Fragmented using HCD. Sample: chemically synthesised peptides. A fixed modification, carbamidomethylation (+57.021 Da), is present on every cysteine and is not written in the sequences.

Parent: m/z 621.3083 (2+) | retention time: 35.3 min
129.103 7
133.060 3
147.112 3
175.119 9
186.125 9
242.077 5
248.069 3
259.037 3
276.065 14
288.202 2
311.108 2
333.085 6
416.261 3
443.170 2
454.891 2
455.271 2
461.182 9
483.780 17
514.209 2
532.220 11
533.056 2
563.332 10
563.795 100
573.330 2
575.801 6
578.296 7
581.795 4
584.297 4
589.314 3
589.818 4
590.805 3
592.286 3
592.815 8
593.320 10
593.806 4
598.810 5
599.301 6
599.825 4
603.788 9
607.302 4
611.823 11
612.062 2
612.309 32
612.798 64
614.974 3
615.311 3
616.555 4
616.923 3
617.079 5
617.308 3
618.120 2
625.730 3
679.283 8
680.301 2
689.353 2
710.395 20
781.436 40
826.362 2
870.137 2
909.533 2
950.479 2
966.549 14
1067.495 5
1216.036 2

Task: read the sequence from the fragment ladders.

With m/z 621.3083 and charge 2+, the precursor has a neutral mass of 1240.602 Da.

The y ladder begins at 19.018 (water plus a proton) and is read from the C-terminus:
y1 175.119: +156.101 = R
y2 288.202: +113.083 = L/I
y3 416.261: +128.059 = Q
y4 563.332: +147.071 = F
y5 710.395: +147.063 = F
y6 781.436: +71.041 = A
y7 909.533: +128.097 = K
y8 966.549: +57.016 = G
Step from the final y ion to the whole peptide (MH+): 275.06 = possibly C(+57.02) + D

b ladder, starting at 1.007 for a proton, read from the N-terminus:
b2 276.065: +275.058 = possibly C(+57.02) + D
b3 333.085: +57.020 = G
b4 461.182: +128.097 = K
b5 532.220: +71.038 = A
b6 679.283: +147.063 = F
b7 826.362: +147.079 = F
b9 1067.495: +241.133 = possibly L/I + Q
Mass difference, last b ion to MH+ minus H2O: 156.10 = R

These steps get as far as (275.058 Da)GKAFFQLR, leaving the gaps open. Read L as L or I.

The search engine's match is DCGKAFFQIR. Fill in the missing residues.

The gap of 275.058 is DC[+57.0215], calculated 275.058.
Whole peptide: calculated 1240.602 Da, measured 1240.602.

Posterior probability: 0.99
What each peak is: {"175.12": "y1", "288.20": "y2", "416.26": "y3", "563.33": "y4", "710.40": "y5", "781.44": "y6", "909.53": "y7", "455.27": "y7^2", "966.55": "y8", "483.78": "y8^2", "563.80": "y9^2", "276.07": "b2", "333.09": "b3", "461.18": "b4", "532.22": "b5", "679.28": "b6", "826.36": "b7", "1067.50": "b9", "443.17": "b4-H2O", "514.21": "b5-H2O", "248.07": "a2", "612.31": "precursor-H2O^2", "612.80": "precursor-NH3^2", "186.13": "internal-GK"}